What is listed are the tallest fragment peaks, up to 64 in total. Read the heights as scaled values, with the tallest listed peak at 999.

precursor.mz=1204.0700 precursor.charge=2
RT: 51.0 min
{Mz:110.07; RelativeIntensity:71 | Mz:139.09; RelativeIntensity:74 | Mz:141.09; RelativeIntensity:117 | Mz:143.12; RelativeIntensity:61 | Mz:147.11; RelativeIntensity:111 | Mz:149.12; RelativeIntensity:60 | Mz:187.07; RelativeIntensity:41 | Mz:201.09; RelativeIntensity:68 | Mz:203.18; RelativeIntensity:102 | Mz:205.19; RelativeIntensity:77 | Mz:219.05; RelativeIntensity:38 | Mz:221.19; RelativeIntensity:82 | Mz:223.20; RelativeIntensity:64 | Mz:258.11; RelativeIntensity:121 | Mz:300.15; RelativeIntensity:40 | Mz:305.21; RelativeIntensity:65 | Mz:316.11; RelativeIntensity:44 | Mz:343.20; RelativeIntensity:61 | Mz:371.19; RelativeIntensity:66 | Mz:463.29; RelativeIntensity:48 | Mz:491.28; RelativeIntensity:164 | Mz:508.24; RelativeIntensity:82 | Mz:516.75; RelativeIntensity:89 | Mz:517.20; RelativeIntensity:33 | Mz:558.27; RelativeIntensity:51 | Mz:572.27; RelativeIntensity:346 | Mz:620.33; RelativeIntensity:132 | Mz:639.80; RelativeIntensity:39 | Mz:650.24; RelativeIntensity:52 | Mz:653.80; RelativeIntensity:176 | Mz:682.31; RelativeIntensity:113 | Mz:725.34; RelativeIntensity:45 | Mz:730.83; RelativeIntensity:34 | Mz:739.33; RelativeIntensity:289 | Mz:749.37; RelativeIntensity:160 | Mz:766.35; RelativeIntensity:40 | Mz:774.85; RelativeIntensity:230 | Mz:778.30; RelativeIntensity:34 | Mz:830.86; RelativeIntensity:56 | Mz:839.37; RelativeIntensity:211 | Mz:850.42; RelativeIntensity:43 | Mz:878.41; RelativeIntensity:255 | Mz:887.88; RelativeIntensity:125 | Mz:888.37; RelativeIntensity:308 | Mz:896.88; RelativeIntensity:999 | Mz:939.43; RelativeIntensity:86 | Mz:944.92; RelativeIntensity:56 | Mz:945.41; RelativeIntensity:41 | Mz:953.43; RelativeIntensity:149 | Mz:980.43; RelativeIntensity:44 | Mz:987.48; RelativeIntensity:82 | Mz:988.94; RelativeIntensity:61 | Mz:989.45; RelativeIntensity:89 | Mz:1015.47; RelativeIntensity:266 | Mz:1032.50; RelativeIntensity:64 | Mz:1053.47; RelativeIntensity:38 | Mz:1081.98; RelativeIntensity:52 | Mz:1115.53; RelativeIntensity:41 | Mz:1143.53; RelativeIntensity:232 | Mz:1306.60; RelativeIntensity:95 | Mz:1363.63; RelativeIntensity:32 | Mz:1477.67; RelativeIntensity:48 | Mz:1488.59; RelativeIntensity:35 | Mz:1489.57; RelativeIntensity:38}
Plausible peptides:
* [iTRAQ8plex]-WEEEHQYGNAEDIAEGII, probability 99%
Mods: an iTRAQ 8-plex tag on the N-terminus
Chemical formula: C99[13C]7H155N26[15N]O37
Monoisotopic mass: 2406.1282 Da
Error: -1.2 ppm
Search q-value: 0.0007
Organism: Penaeus vannamei
Measured neutral mass: 2406.125 Da
What each peak is: 896.88 = b12^2+ | 888.37 = b12-NH3^2+ | 739.33 = b9^2+ | 1015.47 = b5 | 878.41 = b4 | 1143.53 = b6 | 774.85 = b10^2+ | 839.37 = b11^2+ | 491.28 = b1 | 749.37 = b3 | 953.43 = b13^2+ | 620.33 = b2 | 887.88 = b12-H2O^2+ | 258.11 = internal AEG | 1306.60 = b7 | 989.45 = b14^2+ iso1 | 987.48 = a5 | 110.07 = imm. H | 201.09 = internal AE | 371.19 = internal IAEG | 988.94 = b14^2+ | 830.86 = b11-NH3^2+ | 944.92 = b13-NH3^2+ | 1081.98 = b16^2+ | 463.29 = a1 | 1477.67 = b9 | 980.43 = b14-NH3^2+ | 316.11 = internal AED | 850.42 = a4 | 187.07 = internal EG | 1115.53 = a6 | 300.15 = internal DIA | 766.35 = b10-NH3^2+ | 1053.47 = b15^2+ | 730.83 = b9-NH3^2+ | 1363.63 = b8

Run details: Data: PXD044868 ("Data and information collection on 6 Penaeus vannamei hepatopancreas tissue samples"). Sample: Penaeus vannamei. The sample: material: hepatopancreas; treatment: white spot syndrome virus infection; time: 12 h post infection. Proteins were proteolysed with trypsin. Acquired on Q Exactive HF.